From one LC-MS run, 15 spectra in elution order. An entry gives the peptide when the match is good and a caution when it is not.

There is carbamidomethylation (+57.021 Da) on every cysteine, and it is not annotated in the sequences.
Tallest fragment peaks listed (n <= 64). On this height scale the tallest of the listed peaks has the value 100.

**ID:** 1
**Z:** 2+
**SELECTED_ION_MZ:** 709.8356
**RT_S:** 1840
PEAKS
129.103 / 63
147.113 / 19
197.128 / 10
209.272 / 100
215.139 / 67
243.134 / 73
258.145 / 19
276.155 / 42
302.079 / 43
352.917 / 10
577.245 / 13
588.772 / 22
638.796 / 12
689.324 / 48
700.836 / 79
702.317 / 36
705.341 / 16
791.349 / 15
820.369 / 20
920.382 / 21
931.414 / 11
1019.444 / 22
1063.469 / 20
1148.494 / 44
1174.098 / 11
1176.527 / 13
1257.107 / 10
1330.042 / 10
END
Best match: ELLDQN(+0.98)KGDEEK - 0.98
Theoretical neutral mass: 1417.6573 Da
Precursor error: -0.4 ppm
Ion assignments:
mz,ion
129.103,y1-18
147.113,y1
215.139,a2
243.134,b2
258.145,y2-18
276.155,y2
577.245,y5
588.772,y10^2
700.836,p-18^2
705.341,y6
820.369,y7
1176.527,y10

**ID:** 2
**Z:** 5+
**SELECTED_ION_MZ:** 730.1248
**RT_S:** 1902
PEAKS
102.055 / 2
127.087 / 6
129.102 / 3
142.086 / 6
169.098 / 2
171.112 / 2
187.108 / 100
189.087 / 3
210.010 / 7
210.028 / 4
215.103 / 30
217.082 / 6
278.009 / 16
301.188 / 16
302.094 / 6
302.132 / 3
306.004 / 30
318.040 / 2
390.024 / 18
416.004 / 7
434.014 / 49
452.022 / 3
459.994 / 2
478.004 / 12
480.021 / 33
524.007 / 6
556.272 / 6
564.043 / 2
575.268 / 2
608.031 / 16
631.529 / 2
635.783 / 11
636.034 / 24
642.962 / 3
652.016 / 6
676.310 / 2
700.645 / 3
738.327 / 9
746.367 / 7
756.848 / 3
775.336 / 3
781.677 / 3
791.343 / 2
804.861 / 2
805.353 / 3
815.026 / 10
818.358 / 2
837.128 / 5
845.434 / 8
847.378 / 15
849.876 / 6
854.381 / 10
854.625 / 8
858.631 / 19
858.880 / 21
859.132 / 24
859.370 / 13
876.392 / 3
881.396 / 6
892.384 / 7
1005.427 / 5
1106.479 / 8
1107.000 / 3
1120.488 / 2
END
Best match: DVSETSKEETPTENGDDNGKTNGEHEVTTQDGPK isolated at M+1 - 0.75; or DVSETSKEETPTEN(+0.98)GDDNGKTNGEHEVTTQDGPK - 0.05; or DVSETSKEETPTENGDDN(+0.98)GKTNGEHEVTTQDGPK - 0.05
Ion assignments (top candidate):
mz,ion
102.055,immonium E
129.102,y1-18
187.108,a2
215.103,b2
301.188,y3
302.132,b3
556.272,y10^2
642.962,y18^3
738.327,y21^3
746.367,y7
756.848,y14^2
815.026,y23^3
845.434,y8
847.378,y24^3
859.370,b8-17
876.392,b8
1005.427,b9
1106.479,b10
1107.000,y21^2

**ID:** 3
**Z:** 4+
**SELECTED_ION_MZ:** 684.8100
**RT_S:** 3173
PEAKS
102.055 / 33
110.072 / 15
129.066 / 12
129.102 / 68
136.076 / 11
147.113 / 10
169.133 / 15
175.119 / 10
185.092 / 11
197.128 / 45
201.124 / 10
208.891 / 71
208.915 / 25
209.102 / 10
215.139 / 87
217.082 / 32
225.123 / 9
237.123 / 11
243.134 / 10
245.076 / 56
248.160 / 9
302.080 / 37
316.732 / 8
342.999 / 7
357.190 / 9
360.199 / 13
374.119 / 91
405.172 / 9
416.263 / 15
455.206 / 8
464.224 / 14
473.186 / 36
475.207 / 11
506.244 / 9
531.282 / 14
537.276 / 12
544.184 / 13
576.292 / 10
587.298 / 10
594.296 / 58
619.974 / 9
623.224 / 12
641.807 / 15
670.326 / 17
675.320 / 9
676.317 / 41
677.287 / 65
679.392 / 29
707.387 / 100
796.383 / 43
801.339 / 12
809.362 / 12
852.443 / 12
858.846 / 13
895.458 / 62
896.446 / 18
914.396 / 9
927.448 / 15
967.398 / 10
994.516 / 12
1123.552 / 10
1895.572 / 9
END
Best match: AHGTAVGLPSEDDM(+15.99)GN(+0.98)SEVGHNALGAGR - 0.75; or AHGTAVGLPSEDDM(+15.99)GNSEVGHN(+0.98)ALGAGR - 0.05
Ion assignments (top candidate):
mz,ion
102.055,immonium E
110.072,immonium H
175.119,y1
209.102,b2
360.199,y4
537.276,b6
544.184,int. PSEDD
576.292,b7-18
594.296,b7
641.807,y13^2
670.326,y14^2
677.287,y20^3
679.392,a8
707.387,b8
801.339,y16^2
852.443,y9
914.396,y18-18^2

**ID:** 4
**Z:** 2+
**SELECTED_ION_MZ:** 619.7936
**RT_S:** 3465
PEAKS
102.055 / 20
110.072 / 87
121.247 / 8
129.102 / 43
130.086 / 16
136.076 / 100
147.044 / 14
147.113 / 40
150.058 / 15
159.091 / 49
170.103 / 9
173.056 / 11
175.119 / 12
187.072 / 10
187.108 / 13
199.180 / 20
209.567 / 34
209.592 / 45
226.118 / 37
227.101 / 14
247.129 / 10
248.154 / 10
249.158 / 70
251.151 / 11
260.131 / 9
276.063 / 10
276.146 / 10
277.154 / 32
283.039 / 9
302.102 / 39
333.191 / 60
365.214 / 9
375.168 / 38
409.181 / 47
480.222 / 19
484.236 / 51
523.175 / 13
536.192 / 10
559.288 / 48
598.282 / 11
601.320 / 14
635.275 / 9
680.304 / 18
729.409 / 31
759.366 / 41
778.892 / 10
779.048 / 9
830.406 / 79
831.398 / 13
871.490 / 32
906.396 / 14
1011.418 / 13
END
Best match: (+43.01)-DIHAAEPEWK - 0.70
Ion assignments:
mz,ion
102.055,immonium E
110.072,immonium H
129.102,y1-18
130.086,y1-17
147.113,y1
159.091,immonium W
227.101,int. EP
251.151,int. IH
333.191,y2
409.181,b3
480.222,b4
484.236,y8^2
559.288,y4
680.304,b6
759.366,y6
830.406,y7
906.396,b8

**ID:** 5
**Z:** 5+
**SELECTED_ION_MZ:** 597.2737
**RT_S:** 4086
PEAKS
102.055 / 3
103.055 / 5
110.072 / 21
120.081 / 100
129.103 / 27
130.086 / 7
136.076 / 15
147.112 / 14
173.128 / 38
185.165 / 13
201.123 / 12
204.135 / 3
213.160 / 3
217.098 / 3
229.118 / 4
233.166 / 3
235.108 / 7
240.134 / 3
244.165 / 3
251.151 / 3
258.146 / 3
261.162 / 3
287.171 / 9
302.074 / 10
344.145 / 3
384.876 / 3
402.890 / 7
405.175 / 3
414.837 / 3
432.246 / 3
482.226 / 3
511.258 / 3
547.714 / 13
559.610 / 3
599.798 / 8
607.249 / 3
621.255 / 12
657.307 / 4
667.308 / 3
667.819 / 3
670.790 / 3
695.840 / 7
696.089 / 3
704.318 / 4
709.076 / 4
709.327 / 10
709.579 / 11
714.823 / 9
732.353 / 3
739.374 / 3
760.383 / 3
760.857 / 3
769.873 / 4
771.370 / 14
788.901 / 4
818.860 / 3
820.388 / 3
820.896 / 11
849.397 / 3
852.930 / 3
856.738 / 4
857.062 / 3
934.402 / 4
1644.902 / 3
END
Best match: FDDTHLCNTHVVIDDAGM(+15.99)IRDTYQK isolated at M+2 - 0.80; or FDDTHLCN(+0.98)THVVIDDAGM(+15.99)IRDTYQK isolated at M+1 - 0.10
Ion assignments (top candidate):
mz,ion
110.072,immonium H
120.081,immonium F
129.103,y1-18
130.086,y1-17
136.076,immonium Y
147.112,y1
185.165,int. VI-28
201.123,int. ID-28
213.160,int. VI
229.118,int. ID
235.108,a2
251.151,int. HL
258.146,y2-17
344.145,int. IDD
599.798,y10^2
621.255,b10^2
657.307,y11^2
670.790,b11^2
714.823,y12^2
771.370,y13^2
788.901,y14-64^2
820.896,y14^2

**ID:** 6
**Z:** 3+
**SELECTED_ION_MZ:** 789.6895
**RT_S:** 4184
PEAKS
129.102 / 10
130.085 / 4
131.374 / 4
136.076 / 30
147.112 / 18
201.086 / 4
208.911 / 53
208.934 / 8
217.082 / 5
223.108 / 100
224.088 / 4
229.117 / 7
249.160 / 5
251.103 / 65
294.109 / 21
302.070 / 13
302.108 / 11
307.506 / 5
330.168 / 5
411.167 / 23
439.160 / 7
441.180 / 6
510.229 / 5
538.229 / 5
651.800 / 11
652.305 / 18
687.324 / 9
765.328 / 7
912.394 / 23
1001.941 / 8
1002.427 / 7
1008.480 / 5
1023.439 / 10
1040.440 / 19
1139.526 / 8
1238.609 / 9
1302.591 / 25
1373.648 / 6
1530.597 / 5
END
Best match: SYIDEDGNVAPM(+15.99)TDDKASFFK isolated at M+1 - 0.90
Theoretical neutral mass: 2365.0420 Da
Ion assignments:
mz,ion
129.102,y1-18
130.085,y1-17
136.076,immonium Y
147.112,y1
217.082,int. TD
223.108,a2
229.117,int. ID
251.103,b2
651.800,y11^2
652.305,y11^2 isotope
687.324,y12^2
1001.941,y18^2
1238.609,y11-64
1302.591,y11
1373.648,y12

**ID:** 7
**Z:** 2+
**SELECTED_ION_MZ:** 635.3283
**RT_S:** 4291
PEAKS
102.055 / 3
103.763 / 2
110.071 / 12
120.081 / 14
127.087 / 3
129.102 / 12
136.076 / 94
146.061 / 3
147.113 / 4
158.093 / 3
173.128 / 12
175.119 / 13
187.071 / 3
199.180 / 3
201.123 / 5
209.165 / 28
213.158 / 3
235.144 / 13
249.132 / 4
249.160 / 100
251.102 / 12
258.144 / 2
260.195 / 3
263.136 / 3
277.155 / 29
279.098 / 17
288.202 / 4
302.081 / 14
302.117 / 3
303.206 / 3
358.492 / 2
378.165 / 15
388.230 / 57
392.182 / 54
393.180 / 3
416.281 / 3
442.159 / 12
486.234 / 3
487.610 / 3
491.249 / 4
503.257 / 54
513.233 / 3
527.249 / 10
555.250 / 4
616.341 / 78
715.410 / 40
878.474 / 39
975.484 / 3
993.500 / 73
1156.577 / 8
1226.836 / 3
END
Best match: LYDYVLN(+0.98)NVR - 0.98
Theoretical neutral mass: 1268.6401 Da
Precursor error: +1.5 ppm
Ion assignments:
mz,ion
136.076,immonium Y
158.093,y1-17
175.119,y1
213.158,int. VL
249.160,a2
251.102,int. YD-28
277.155,b2
279.098,int. YD
378.165,int. DYV
388.230,y3
392.182,b3
442.159,int. YDY
486.234,y4-17
491.249,int. DYVL
503.257,y4
527.249,a4
555.250,b4
616.341,y5
715.410,y6
878.474,y7
975.484,y8-18
993.500,y8

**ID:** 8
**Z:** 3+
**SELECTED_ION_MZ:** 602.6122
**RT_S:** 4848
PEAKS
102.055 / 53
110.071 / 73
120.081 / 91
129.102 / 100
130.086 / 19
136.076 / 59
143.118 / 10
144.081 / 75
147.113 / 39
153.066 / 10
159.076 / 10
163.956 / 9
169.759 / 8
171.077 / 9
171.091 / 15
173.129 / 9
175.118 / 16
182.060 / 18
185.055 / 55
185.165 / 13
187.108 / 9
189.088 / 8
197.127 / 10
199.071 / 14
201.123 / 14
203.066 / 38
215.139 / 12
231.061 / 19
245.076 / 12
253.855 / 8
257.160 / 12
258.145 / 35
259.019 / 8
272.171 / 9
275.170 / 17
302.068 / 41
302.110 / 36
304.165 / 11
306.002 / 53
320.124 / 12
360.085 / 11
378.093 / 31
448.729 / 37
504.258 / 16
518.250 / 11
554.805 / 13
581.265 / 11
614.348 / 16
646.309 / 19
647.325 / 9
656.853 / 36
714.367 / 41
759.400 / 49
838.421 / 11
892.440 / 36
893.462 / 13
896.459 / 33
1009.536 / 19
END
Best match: DDM(+15.99)DGFVLHLQNEQK isolated at M+1 - 0.99
Theoretical neutral mass: 1803.8098 Da
Ion assignments:
mz,ion
102.055,immonium E
110.071,immonium H
120.081,immonium F
129.102,y1-18
130.086,y1-17
147.113,y1
203.066,a2
231.061,b2
257.160,y2-18
258.145,y2-17
275.170,y2
304.165,int. GFV
320.124,int. DGF
360.085,b3-18
378.093,b3
448.729,y7^2
518.250,y4
554.805,y9^2
646.309,y5
656.853,y11^2
714.367,y12^2
759.400,y6
896.459,y7
1009.536,y8

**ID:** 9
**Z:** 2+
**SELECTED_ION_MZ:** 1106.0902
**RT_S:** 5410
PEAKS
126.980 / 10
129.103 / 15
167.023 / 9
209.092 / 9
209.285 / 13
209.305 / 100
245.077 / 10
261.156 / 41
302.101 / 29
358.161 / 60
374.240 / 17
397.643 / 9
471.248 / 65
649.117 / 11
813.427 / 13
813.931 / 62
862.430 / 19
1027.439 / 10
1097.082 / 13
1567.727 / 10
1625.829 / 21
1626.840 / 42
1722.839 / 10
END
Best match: EDLIIPHQHSFYELIINK isolated at M+2 - 0.90
Theoretical neutral mass: 2208.1579 Da
Organism: Arabidopsis thaliana
Ion assignments:
mz,ion
129.103,y1-18
245.077,b2
261.156,y2
358.161,b3
374.240,y3
471.248,b4
813.427,y13^2
813.931,y13^2 isotope
1722.839,b14

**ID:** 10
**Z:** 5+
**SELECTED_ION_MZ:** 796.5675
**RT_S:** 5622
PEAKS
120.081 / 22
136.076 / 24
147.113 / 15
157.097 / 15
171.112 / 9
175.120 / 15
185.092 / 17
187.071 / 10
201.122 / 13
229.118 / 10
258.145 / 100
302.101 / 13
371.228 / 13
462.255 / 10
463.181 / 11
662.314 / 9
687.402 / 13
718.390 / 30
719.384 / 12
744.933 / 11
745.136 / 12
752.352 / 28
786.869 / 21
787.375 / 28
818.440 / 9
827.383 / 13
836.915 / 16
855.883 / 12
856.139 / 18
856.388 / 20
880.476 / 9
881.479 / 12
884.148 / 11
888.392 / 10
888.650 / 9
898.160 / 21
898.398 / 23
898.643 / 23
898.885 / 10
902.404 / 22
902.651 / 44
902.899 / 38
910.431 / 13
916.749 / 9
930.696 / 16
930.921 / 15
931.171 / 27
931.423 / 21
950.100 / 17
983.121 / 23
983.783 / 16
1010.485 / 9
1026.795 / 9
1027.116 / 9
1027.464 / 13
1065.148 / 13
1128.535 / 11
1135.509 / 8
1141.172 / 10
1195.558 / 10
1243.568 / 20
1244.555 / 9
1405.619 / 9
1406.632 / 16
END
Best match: SGILGENNNMVTMHDVMDAQFVYDNSRDESYLRR isolated at M+2 - 0.70; or SGILGENNNMVTMHDVMDAQ(+0.98)FVYDNSRDESYLRR isolated at M+1 - 0.10
Ion assignments (top candidate):
mz,ion
120.081,immonium F
136.076,immonium Y
175.120,y1
258.145,b3
371.228,b4
787.375,y12^2
836.915,y13^2
910.431,y14^2
950.100,y23^3
983.121,y24^3
1026.795,y25^3

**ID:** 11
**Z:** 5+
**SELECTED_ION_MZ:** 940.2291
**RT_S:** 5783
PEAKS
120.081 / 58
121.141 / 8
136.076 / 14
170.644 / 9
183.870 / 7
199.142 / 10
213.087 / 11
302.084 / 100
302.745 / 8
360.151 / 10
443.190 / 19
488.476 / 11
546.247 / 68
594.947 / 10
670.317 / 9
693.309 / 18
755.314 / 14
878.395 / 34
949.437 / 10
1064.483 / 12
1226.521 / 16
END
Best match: AYHSLFM(+15.99)HNMCIRPTQEELESFGTPDFTIYNAGQFPCNR isolated at M+2 - 0.30; or AYHSLFMHNM(+15.99)CIRPTQEELESFGTPDFTIYNAGQFPCNR isolated at M+2 - 0.30
Ion assignments (top candidate):
mz,ion
120.081,immonium F
136.076,immonium Y
213.087,int. PD
546.247,y4
670.317,y11^2
693.309,y5
878.395,y7
949.437,y8
1226.521,y10

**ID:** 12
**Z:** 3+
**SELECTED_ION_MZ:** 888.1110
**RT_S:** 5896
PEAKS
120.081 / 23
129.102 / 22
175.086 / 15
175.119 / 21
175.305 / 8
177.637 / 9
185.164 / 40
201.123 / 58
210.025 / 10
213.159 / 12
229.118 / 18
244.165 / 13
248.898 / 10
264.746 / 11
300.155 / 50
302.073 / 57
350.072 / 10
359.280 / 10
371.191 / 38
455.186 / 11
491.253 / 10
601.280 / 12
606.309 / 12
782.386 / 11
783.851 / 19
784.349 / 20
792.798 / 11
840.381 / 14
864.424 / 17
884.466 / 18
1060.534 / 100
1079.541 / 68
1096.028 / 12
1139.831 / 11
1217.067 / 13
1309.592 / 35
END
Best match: DLAAVEHNYPLKDDPSIFSEMIR isolated at M+2 - 0.90
Theoretical neutral mass: 2659.2952 Da
Ion assignments:
mz,ion
120.081,immonium F
175.119,y1
201.123,a2
229.118,b2
300.155,b3
371.191,b4
782.386,y6
1079.541,y9
1096.028,y18^2
1309.592,y11

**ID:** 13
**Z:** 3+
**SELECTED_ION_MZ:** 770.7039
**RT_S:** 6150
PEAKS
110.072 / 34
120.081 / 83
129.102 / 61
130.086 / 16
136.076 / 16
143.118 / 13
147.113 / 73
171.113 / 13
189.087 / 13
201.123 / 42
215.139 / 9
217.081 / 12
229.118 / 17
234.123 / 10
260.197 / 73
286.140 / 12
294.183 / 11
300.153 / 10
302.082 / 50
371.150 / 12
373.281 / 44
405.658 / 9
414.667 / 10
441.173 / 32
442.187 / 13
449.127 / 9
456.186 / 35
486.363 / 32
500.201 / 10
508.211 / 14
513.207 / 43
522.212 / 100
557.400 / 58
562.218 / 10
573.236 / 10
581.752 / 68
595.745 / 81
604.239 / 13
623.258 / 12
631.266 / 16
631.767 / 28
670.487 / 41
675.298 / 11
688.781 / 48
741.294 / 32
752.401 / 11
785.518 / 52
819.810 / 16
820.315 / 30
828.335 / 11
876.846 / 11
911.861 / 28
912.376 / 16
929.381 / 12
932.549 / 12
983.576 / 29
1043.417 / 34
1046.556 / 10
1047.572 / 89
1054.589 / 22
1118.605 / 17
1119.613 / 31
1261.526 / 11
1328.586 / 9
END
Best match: DTSHYHSTNFADM(+15.99)DIALLLK isolated at M+2 - 0.99
Theoretical neutral mass: 2307.0841 Da
Ion assignments:
mz,ion
110.072,immonium H
120.081,immonium F
129.102,y1-18
130.086,y1-17
136.076,immonium Y
147.113,y1
189.087,a2
201.123,int. DI-28
217.081,b2
229.118,int. DI
260.197,y2
300.153,int. DIA
371.150,b6^2
373.281,y3
405.658,b7-18^2
414.667,b7^2
441.173,b4
456.186,b8-18^2
486.363,y4
513.207,b9-18^2
522.212,b9^2
557.400,y5
595.745,b10^2
604.239,b5
631.266,b11^2
631.767,b11^2 isotope
670.487,y6
688.781,b12^2
741.294,b6
785.518,y7
819.810,b14^2
820.315,b14^2 isotope
828.335,b7
911.861,b16^2
929.381,b8
932.549,y8
983.576,y9-64
1043.417,b9
1047.572,y9
1118.605,y10
1119.613,y10 isotope
1261.526,b11

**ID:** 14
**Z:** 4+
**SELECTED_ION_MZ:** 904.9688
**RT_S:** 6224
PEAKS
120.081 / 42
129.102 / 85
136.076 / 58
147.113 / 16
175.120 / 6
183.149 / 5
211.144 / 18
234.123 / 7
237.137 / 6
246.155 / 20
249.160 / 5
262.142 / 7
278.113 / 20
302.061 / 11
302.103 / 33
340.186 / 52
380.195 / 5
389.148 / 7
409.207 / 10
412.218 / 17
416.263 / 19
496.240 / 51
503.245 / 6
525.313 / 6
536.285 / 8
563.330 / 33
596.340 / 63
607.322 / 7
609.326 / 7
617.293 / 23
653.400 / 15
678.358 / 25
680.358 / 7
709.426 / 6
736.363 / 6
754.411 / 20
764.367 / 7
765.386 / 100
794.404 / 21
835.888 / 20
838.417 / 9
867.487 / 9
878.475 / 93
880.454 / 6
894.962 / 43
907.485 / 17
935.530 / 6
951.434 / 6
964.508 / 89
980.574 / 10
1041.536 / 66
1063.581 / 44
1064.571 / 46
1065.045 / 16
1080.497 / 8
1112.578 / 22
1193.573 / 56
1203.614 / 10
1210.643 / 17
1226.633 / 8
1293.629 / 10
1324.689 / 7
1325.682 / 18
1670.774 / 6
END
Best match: LEHGVAEGSAEIPKGEAIPLEYNFVGLNAISFDK isolated at M+2 - 0.90; or LEHGVAEGSAEIPKGEAIPLEYN(+0.98)FVGLNAISFDK isolated at M+1 - 0.05
Theoretical neutral mass: 3613.8304 Da
Ion assignments (top candidate):
mz,ion
120.081,immonium F
129.102,y1-18
136.076,immonium Y
147.113,y1
262.142,y2
340.186,int. EIP
380.195,b3
409.207,y3
412.218,int. PKGE
496.240,y4
536.285,b5
596.340,int. PKGEAI
607.322,b6
609.326,y5
617.293,int. PLEYN
680.358,y6
736.363,b7
764.367,int. PLEYNF
794.404,y7
838.417,b17^2
894.962,b18^2
907.485,y8
964.508,y9
1063.581,y10
1080.497,b11
1193.573,b12
1210.643,y11
1324.689,y12
1325.682,y12 isotope

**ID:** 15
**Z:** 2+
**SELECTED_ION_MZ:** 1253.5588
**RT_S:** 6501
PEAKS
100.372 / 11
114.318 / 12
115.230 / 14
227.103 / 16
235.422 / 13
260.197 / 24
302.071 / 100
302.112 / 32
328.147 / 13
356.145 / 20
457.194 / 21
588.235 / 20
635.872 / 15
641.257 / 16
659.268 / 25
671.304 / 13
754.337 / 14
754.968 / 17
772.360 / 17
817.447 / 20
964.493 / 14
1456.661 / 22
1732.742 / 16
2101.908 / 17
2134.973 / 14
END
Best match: TPEEMALNYECAMFGDSQAVLK isolated at M+2 - 0.70; or TPEEMALN(+0.98)YECAMFGDSQAVLK isolated at M+1 - 0.15
Ion assignments (top candidate):
mz,ion
260.197,y2
328.147,b3
356.145,int. PEE
457.194,b4
588.235,b5
641.257,b6-18
659.268,b6
671.304,int. PEEMAL
754.337,b7-18
772.360,b7
817.447,y8
964.493,y9
1732.742,y15

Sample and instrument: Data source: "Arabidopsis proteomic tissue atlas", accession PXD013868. Sample: Arabidopsis thaliana. Tissues homogenized, trypsin digested; full proteome fractionated by hydrophilic strong anion exchange (24 fractions), phosphopeptides IMAC-enriched and basic RP fractionated; native SEC (Superose 6, 80 fractions); DDA on Q Exactive HF. Conditions of this sample: strain: Columbia-0; genotype: wild type. Digest: trypsin. Data were collected with HCD fragmentation on Q Exactive HF.